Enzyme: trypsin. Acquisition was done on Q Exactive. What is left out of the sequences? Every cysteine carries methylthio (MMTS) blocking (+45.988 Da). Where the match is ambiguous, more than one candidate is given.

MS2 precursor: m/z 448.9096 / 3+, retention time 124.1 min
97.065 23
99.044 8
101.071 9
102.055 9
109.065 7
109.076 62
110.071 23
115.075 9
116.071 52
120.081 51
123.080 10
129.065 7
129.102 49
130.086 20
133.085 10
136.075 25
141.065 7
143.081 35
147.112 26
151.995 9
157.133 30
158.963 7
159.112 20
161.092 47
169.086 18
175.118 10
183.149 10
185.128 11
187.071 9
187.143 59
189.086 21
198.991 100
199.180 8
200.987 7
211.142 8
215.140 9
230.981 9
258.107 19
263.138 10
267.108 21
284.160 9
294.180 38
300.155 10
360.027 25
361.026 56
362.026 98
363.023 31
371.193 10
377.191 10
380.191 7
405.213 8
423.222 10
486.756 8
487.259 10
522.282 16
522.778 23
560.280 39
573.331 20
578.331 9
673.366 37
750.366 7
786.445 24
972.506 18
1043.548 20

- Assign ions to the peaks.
    147.11 y1 +K
  294.18 y2 +F
  423.22 y3 +E
  560.28 y4 +H
  673.37 y5 +I
  786.45 y6 +L
  972.51 y8 +GE
  486.76 y8++
  1043.55 y9 +A
  522.28 y9++
  189.09 b2 +ST
  129.10 y1-H2O
  130.09 y1-NH3
  405.21 y3-H2O
  284.16 b3-H2O
  161.09 a2
  258.11 internal AGE
  300.16 internal GEL
  371.19 internal IAGE
  380.19 internal IHE
  102.06 immonium E
  110.07 immonium H
  120.08 immonium F

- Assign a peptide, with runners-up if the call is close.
  STIAGELIHEFK - 99%

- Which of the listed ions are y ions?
  y1, y2, y3, y4, y5, y6, y8 and y9.

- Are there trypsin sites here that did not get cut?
  None were missed.